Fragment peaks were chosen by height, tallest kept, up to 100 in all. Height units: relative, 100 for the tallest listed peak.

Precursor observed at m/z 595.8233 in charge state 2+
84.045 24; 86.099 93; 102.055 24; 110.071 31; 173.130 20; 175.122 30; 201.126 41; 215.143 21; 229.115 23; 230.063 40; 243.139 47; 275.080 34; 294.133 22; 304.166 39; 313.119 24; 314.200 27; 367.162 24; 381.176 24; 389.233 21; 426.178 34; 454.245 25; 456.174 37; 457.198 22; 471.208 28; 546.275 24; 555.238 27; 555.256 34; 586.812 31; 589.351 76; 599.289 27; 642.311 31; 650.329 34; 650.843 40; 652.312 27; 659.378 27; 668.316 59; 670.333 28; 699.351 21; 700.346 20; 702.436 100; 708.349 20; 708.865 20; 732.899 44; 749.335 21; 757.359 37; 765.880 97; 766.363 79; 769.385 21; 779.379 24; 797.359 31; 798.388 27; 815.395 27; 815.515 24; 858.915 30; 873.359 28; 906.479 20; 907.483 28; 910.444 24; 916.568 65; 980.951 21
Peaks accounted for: {"immonium E": 102.055, "b2": 275.080, "y3": 389.233, "precursor-H2O 2+": 586.812, "y5": 589.351, "y6": 702.436, "y7": 815.515, "y8": 916.568}
Candidates, best first:
1) C[Carbamidomethyl]NTLISLIEK, 99%
Calculated mass: 1189.6377 Da | Share of listed intensity explained: 18% | Bond coverage: 5 of 9 | Source protein: SWI/SNF-related matrix-associated actin-dependent regulator of chromatin subfamily A member 1 (SMARCA1, P28370) | Location: 1004-1013 | Organism: Homo sapiens | Order taken from the database: C1-N2, S6-L7, I8-K10

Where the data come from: Material from Homo sapiens was analysed. The sample: strain: 201B7 induced pluripotent stem cell line (passage 32); material: cell lysate tryptic digest. Enzyme: trypsin. Data acquired on TripleTOF 5600.